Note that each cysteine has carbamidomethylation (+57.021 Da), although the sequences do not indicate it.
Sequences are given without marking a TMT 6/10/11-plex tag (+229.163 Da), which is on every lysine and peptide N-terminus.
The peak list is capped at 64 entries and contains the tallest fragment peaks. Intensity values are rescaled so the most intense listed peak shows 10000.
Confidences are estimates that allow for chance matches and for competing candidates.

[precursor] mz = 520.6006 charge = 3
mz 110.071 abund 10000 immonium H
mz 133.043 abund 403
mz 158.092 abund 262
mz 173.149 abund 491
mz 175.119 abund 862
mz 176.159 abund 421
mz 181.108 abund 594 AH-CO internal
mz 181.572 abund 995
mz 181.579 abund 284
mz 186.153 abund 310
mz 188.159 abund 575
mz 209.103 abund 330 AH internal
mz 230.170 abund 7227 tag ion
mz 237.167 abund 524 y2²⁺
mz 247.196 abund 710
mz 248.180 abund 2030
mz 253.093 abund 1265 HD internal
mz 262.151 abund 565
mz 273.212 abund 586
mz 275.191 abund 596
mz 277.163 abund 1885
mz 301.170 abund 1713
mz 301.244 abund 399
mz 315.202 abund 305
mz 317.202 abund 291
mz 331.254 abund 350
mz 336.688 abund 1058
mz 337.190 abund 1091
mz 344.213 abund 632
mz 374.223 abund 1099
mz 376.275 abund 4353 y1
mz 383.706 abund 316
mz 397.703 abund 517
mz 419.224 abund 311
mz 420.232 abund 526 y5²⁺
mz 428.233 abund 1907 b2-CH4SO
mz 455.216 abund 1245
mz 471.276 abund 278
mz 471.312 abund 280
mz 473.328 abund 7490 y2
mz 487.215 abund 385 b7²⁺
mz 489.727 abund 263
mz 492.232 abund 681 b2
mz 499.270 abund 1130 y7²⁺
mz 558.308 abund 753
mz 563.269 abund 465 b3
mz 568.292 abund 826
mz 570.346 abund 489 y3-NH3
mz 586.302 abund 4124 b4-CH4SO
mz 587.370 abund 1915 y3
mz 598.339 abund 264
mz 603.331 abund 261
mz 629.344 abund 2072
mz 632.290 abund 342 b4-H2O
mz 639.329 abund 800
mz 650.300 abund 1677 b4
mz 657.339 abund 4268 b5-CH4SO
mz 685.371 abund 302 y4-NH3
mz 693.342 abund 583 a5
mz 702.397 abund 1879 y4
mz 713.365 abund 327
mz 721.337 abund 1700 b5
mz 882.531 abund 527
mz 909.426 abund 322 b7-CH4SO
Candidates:
- M(ox)DASAHDNPK: 99%
PTMs: oxidation on M1
Molecular formula: C59[13C]8H108N16[15N]2O22S
Precursor mass error: -1.0 ppm
Bonds covered: 8 of 9
Protein match: WD repeat-containing protein 47 (Wdr47, Q8CGF6)
Taxon: Mus musculus
Observed mass: 1558.780 Da

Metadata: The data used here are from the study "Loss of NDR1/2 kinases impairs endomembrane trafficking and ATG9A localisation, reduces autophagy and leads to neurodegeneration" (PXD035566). Origin (species): Mus musculus. Recorded for this sample: strain: C57BL/6J background; material: hippocampus; time: postnatal day 20; extract: total proteome (phospho-enrichment flow-through), high-pH reversed-phase fraction; tmt mix: 5 control and 5 Ndr1/2 double knockout hippocampi; fraction: high-pH fraction 4. Protease used: trypsin. MS2 spectra: HCD, acquired on Orbitrap Eclipse.